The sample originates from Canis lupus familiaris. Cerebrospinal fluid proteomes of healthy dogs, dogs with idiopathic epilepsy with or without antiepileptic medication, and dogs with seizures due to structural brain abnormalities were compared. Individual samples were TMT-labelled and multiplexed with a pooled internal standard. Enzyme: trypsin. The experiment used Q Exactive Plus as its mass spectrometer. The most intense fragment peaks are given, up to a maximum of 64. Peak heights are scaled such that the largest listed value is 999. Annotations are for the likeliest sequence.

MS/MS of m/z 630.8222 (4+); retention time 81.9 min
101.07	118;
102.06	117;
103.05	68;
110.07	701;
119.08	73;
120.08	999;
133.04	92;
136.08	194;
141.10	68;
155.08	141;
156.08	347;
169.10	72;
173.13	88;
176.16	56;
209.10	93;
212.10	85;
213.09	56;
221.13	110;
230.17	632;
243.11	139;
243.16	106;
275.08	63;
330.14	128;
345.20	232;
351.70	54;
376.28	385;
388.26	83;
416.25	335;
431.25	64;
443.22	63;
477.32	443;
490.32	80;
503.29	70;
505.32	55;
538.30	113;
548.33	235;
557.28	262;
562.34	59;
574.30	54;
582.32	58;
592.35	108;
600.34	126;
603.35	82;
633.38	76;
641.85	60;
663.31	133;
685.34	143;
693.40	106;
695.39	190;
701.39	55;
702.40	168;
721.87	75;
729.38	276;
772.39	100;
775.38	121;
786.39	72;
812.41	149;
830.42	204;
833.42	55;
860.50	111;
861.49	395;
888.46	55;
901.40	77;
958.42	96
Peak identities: 102.06 is imm E, 110.07 is imm H, 120.08 is imm F, 133.04 is imm C(cam), 141.10 is int PA-CO, 169.10 is int PA, 209.10 is int AH, 230.17 is intact tag, 275.08 is int C[Carbamidomethyl]N, 376.28 is y1, 388.26 is a1, 416.25 is b1, 431.25 is y6++, 477.32 is y2, 582.32 is b3-H2O, 592.35 is y3, 600.34 is b3, 641.85 is y10++, 693.40 is y4, 701.39 is a4, 721.87 is y11++, 729.38 is b4, 772.39 is y12++, 812.41 is b5-H2O, 830.42 is b5, 861.49 is y6
Peptide: [TMT6plex]-WPSETFTC[Carbamidomethyl]NVAHPATN[Deamidated]TK[TMT6plex]
Conf.: very strong
Monoisotopic mass: 2519.2521 Da; Intensity explained: 57%; Backbone bonds with an ion: 12 of 17; Residues the ladder does not order: P2-S3, N9-H12, P13-A14